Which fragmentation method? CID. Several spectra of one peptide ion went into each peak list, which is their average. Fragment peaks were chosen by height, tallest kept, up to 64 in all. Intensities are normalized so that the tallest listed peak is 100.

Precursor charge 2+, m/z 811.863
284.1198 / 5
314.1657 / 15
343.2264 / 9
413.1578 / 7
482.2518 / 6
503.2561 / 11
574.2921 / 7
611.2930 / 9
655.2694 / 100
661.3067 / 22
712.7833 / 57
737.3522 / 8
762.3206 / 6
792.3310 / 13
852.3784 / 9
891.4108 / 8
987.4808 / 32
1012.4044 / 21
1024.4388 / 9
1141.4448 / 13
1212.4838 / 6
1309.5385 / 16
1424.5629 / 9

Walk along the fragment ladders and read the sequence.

Precursor m/z 811.863 at 2+ works out to 1621.711 Da neutral mass.

y series, C-terminal end first, starting from the mass of water plus a proton (19.018):
y ion 343.2264: +324.2086 = residues not identified by this step
y ion 503.2561: +160.0297 = perhaps C + G (order unknown)
y ion 574.2921: +71.0360 = A
y ion 737.3522: +163.0601 = Y
y ion 852.3784: +115.0262 = D
y ion 1012.4044: +160.0260 = perhaps C + G (order unknown)
y ion 1141.4448: +129.0404 = E
y ion 1212.4838: +71.0390 = A
y ion 1309.5385: +97.0547 = P
y ion 1424.5629: +115.0244 = D
From: last y ion; to: whole peptide (MH+); difference: 198.16 = a mass that would fit V + V

b ions, from the N-terminus, starting at a proton (1.007):
b ion 314.1657: +313.1584 = residues not identified by this step
b ion 482.2518: +168.0861 = perhaps A + P (order unknown)
b ion 611.2930: +129.0412 = E

Combined: [gap 198.16]DPAE[gap 160.0260]DYA[gap 160.0297][gap 324.2086]. These steps give only the mass of each gap.

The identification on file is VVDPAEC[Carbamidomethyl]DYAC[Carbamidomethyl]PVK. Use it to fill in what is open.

198.16: VV, 198.137 by calculation
160.0260: C[Carbamidomethyl], 160.031 by calculation
160.0297: C[Carbamidomethyl], 160.031 by calculation
324.2086: PVK, 324.216 by calculation
Whole peptide: calculated 1621.712 Da, measured 1621.711.

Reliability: secure, 99%
Peaks accounted for:
284.1198  internal DPA
314.1657  b3
343.2264  y3
413.1578  internal DPAE
482.2518  b5
503.2561  y4
574.2921  y5
611.2930  b6
655.2694  y11(2+)
712.7833  y12(2+)
737.3522  y6
762.3206  y13(2+)
852.3784  y7
1012.4044  y8
1141.4448  y9
1212.4838  y10
1309.5385  y11
1424.5629  y12